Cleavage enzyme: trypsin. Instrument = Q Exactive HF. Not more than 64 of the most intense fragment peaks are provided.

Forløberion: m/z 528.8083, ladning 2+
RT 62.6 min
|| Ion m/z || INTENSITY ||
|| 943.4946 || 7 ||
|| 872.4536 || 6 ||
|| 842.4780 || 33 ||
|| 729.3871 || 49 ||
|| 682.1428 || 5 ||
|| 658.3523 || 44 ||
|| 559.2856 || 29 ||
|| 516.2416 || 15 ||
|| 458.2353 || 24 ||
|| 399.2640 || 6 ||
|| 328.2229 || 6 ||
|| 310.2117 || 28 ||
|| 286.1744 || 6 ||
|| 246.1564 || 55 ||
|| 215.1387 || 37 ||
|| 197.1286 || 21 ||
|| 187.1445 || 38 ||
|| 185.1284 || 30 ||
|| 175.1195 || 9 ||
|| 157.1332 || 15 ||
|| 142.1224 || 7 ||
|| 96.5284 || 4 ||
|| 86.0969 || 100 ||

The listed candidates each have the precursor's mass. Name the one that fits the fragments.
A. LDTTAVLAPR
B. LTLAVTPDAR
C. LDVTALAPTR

LTLAVTPDAR, choice B. For the b and y ions, the match counts are 1 for A, 10 for B and 1 for C.

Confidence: 99%
Fragment assignments: 175.1195 = y1; 246.1564 = y2; 458.2353 = y4; 559.2856 = y5; 658.3523 = y6; 729.3871 = y7; 842.4780 = y8; 215.1387 = b2; 328.2229 = b3; 399.2640 = b4; 197.1286 = b2-H2O; 310.2117 = b3-H2O; 187.1445 = a2; 157.1332 = int LA-CO; 185.1284 = int LA; 286.1744 = int TLA; 86.0969 = imm. L/I